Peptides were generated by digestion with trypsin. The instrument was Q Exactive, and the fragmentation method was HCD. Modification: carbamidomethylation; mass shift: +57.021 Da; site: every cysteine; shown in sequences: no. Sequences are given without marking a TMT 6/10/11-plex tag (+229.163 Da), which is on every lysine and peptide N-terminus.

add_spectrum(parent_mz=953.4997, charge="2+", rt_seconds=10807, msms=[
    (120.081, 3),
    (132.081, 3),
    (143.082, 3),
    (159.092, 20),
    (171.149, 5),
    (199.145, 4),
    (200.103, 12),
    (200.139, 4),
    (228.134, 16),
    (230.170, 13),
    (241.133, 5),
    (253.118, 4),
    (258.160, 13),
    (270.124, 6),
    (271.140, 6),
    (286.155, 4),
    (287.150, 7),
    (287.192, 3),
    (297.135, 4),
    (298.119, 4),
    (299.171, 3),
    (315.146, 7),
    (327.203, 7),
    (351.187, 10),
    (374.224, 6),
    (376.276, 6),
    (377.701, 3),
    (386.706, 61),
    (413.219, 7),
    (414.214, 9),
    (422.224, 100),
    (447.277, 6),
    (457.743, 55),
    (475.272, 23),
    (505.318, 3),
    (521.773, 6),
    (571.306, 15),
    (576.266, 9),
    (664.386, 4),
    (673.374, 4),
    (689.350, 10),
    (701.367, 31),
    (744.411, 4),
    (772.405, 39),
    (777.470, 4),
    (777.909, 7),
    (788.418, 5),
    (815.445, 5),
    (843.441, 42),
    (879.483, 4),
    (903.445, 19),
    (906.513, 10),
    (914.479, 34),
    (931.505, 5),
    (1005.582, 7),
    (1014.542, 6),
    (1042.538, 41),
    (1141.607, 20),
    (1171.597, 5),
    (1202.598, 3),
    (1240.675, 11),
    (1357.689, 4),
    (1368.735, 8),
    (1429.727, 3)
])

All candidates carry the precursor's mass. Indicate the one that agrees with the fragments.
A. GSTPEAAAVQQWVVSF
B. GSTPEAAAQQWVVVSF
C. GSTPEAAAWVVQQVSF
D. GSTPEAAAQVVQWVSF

Select D (GSTPEAAAQVVQWVSF).

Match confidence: near certain, 99%
Peak labels: b7 at 843.441, b9 at 1042.538, b6 at 772.405, b8 at 914.479, b5 at 701.367, b3 at 475.272, imm(W) at 159.092, b10 at 1141.607, tag ion at 230.170, b11 at 1240.675, internal VQW at 414.214, b12 at 1368.735, internal QVV at 327.203, internal AAQ at 271.140, a3 at 447.277, b2 at 374.224, a9 at 1014.542, a7 at 815.445, a6 at 744.411, y2 at 253.118, a5 at 673.374, imm(F) at 120.081, b1 at 287.192, internal AQV at 299.171